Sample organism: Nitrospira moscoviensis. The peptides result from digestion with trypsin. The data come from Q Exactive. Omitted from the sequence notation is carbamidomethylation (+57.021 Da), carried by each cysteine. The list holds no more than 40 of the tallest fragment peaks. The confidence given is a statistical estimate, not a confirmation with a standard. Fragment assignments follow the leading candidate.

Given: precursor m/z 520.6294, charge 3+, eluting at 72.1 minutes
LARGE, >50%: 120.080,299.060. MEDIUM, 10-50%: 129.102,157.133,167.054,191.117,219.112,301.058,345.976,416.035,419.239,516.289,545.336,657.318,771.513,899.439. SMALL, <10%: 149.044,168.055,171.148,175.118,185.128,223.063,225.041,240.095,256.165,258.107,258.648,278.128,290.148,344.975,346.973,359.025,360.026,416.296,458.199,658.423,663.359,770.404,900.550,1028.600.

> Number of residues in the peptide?
13 amino acid residues.

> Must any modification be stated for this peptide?
None.

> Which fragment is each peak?
y3 +LRK = 416.296, y4 +E = 545.336, y5 +I = 658.423, y6 +L = 771.513, y7 +E = 900.550, y8 +Q = 1028.600, b2 +FA = 219.112, b3 +A = 290.148, y1-H2O = 129.102, a2 = 191.117, AAL internal = 256.165, Imm-F = 120.080

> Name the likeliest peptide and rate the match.
FAALEQELIELRK
Certainty: very high
Probable second peptide in the scan: ERLEEIEFPPFR, 3+, precursor 521.27. Ions: y1 = 175.118, y3 = 419.239, y4 = 516.289, b5 = 657.318, y5 = 663.359, b6 = 770.404, b7 = 899.439